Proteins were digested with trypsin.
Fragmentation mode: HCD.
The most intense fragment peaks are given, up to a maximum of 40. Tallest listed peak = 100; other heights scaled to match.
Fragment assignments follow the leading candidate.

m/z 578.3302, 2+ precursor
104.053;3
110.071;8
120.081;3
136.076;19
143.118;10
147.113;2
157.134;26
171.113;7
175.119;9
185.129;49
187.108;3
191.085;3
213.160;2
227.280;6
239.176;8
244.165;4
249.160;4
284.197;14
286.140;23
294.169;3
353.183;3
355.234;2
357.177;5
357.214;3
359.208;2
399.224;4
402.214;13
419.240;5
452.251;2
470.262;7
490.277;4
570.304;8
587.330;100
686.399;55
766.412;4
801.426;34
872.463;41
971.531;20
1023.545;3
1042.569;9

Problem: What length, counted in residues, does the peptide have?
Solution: The peptide is 11 residues long.

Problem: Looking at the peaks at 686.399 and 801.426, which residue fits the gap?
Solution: Taking the difference yields 115.027, in agreement with aspartate (D), residue mass 115.027.

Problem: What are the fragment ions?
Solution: 120.081 is imm F, 143.118 is int(AV-CO), 157.134 is a2, 171.113 is int(AV), 175.119 is y1, 185.129 is b2, 284.197 is b3, 286.140 is int(VAD), 294.169 is y5++, 355.234 is b4, 357.177 is int(AVAD), 402.214 is y3-NH3, 419.240 is y3, 452.251 is b5-H2O, 470.262 is b5, 490.277 is y4, 570.304 is y5-NH3, 587.330 is y5, 686.399 is y6, 801.426 is y7, 872.463 is y8, 971.531 is y9, 1042.569 is y10

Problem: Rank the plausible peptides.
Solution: LAVADVPAPFR (99%)

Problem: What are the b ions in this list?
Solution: b2, b3, b4 and b5.

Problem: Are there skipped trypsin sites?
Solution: None.